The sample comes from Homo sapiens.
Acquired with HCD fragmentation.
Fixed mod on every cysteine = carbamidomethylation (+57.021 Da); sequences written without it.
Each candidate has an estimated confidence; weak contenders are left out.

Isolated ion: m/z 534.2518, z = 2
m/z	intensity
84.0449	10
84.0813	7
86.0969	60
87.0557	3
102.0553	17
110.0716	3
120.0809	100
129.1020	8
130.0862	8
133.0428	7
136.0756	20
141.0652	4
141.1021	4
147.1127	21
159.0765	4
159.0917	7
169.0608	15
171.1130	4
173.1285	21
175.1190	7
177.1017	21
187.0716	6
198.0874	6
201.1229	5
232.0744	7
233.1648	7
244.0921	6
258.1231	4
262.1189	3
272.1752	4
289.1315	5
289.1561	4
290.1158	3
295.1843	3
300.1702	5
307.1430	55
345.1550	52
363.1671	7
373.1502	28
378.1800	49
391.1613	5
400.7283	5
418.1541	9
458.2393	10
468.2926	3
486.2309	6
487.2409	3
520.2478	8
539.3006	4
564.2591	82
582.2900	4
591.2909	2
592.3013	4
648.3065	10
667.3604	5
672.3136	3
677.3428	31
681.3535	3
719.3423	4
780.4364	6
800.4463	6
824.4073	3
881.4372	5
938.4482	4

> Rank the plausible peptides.
#1 EGGFIWACK 99%

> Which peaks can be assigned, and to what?
imm F = 120.08, y4+ = 564.26, imm L/I = 86.10, y2+ = 307.14, y3+ = 378.18, y5+ = 677.34, b4-H2O+ = 373.15, y1+ = 147.11, a1+ = 102.06, b2-H2O+ = 169.06, imm E-H2O = 84.04, int. WAC = 418.15, y1-NH3+ = 130.09, y1-H2O+ = 129.10, int. AC = 232.07, imm C(cam) = 133.04, imm W = 159.09, a4+ = 363.17, imm K-NH3 = 84.08, b2+ = 187.07, b3+ = 244.09, b5-H2O+ = 486.23, y7+ = 881.44, int. IW = 300.17, y2-H2O+ = 289.13, b4+ = 391.16, int. WA = 258.12, int. IW-CO = 272.18, a2+ = 159.08, y8+ = 938.45, b6-H2O+ = 672.31, y6+ = 824.41, y2-NH3+ = 290.12, int. GGF = 262.12

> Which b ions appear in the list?
b2, b3 and b4.

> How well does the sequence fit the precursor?
The theoretical value, m/z 534.2526, yields a relative error of -1.5 ppm.

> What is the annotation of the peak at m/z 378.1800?
The m/z 378.1800 peak is y3+, meaning the last 3 residues (ACK), charge 1+.